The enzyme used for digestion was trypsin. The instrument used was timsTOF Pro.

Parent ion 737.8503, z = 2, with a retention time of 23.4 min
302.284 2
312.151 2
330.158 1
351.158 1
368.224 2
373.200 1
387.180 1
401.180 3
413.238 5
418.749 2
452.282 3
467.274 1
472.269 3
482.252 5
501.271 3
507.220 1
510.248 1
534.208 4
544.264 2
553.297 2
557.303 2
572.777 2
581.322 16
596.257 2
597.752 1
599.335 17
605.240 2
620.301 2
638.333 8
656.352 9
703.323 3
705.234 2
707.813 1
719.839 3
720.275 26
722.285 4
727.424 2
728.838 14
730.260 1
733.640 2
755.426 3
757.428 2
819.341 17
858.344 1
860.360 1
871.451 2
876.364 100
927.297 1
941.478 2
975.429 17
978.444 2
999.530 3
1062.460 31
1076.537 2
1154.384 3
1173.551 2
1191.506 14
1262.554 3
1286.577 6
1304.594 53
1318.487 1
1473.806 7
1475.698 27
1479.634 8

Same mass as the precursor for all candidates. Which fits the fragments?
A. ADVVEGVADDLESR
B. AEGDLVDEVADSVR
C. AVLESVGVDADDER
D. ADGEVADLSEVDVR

Select C (AVLESVGVDADDER). Count the b and y ions that match: 0 for A, 0 for B, 14 for C and 0 for D.

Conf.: 99%
Peak assignments: y4 = 534.208, y5 = 605.240, y6 = 720.275, y7 = 819.341, y8 = 876.364, y9 = 975.429, y10 = 1062.460, y11 = 1191.506, y11²⁺ = 596.257, y12 = 1304.594, b4 = 413.238, b6 = 599.335, b7 = 656.352, b8 = 755.426, b10 = 941.478, y3-H2O = 401.180, y8-H2O = 858.344, y12-H2O = 1286.577, b5-H2O = 482.252, b6-H2O = 581.322, precursor-H2O²⁺ = 728.838